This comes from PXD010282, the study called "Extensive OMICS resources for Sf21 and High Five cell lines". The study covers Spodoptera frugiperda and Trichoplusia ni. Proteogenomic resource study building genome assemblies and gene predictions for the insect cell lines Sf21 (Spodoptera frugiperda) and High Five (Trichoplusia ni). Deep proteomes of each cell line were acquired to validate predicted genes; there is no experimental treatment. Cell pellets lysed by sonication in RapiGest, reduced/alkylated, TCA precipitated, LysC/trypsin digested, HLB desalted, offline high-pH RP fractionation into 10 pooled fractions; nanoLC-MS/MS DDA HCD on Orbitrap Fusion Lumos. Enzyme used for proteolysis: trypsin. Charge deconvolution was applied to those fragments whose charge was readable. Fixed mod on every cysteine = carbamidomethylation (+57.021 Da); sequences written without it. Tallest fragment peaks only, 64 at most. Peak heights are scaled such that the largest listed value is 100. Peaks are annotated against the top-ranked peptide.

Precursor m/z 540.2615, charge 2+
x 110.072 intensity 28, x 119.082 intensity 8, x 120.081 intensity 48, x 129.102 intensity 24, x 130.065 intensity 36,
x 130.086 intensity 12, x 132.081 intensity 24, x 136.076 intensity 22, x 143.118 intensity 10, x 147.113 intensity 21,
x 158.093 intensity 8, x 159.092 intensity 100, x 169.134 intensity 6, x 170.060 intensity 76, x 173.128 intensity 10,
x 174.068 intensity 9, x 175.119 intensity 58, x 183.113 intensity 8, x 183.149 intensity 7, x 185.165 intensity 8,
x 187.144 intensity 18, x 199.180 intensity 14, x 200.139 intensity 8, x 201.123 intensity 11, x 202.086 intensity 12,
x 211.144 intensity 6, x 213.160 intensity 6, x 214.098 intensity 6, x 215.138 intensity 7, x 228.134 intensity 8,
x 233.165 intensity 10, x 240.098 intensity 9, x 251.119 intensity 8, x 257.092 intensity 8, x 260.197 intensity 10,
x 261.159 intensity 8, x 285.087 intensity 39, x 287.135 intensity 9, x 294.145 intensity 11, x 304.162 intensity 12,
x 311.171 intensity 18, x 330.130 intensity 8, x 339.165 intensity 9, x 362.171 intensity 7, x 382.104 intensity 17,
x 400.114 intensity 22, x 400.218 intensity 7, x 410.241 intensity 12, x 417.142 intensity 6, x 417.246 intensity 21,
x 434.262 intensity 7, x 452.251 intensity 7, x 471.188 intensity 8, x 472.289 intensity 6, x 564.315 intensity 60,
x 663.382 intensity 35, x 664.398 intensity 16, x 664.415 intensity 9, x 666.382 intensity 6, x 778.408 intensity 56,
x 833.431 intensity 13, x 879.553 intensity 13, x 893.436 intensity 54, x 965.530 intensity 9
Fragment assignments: 175.119 [y1 +R], 304.162 [y2 +E], 417.246 [y3 +I], 564.315 [y4 +F], 663.382 [y5 +V], 778.408 [y6 +D], 893.436 [y7 +D], 417.142 [b3 +WDD], 158.093 [y1-NH3], 287.135 [y2-NH3], 400.218 [y3-NH3], 233.165 [int(FI-CO)], 261.159 [int(FI)], 330.130 [int(DDV)], 362.171 [int(DVF)], 120.081 [Imm-F], 159.092 [Imm-W]
Proposed peptide: WDDVFIER [firm, 99%]
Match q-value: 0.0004; Protein match: BLOC-3 complex member HPS1 isoform X1 (LOC118276334, A0A9R0DEU3); Location: 18-25; Species: Spodoptera frugiperda